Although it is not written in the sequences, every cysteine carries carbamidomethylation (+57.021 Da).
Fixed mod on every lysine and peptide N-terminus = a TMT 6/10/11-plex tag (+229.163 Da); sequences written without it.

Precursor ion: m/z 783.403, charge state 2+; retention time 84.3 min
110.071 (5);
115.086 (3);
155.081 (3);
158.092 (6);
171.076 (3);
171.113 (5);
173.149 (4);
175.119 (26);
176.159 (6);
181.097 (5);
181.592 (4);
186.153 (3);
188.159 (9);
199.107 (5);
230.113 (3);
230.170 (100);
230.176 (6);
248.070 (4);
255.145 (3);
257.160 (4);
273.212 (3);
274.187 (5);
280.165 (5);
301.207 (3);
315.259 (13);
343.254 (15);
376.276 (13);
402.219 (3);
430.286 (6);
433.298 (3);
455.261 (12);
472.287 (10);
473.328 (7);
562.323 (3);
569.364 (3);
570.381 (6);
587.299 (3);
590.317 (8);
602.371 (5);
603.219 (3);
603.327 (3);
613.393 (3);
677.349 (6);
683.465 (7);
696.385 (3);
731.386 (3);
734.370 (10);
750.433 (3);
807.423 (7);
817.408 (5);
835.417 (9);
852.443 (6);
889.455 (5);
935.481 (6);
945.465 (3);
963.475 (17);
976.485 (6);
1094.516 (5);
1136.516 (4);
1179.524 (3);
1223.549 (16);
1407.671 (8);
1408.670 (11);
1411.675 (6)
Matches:
  ISCSGTQMPTVR: 0.99
Modifications: only the fixed ones | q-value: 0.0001 | Neutral mass: 1564.791 Da | Order taken from the database: P9-T10
Explained peaks:
158.092,y1-NH3
171.113,PT-CO internal
175.119,y1
181.097,PT-H2O internal
199.107,PT internal
230.113,TQ internal
230.170,tag ion
248.070,SC internal
257.160,y2-NH3
274.187,y2
315.259,a1
343.254,b1
430.286,b2
455.261,y4-NH3
472.287,y4
562.323,a3
590.317,b3
603.327,y5
677.349,b4
731.386,y6
734.370,b5
807.423,a6
817.408,b6-H2O
835.417,b6
889.455,y8
935.481,a7
945.465,b7-H2O
963.475,b7
976.485,y9
1094.516,b8
1136.516,y10
1223.549,y11

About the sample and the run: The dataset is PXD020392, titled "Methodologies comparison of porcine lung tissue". Sample from Sus scrofa domesticus. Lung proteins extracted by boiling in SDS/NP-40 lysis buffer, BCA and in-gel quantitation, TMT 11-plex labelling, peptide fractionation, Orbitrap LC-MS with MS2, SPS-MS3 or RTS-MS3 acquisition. The sample: material: lung tissue; tmt mix: control and hydrogen sulfide inhalation lung samples; fraction: fraction 4. The proteins underwent trypsin digestion. These are HCD spectra acquired on Orbitrap Fusion Lumos.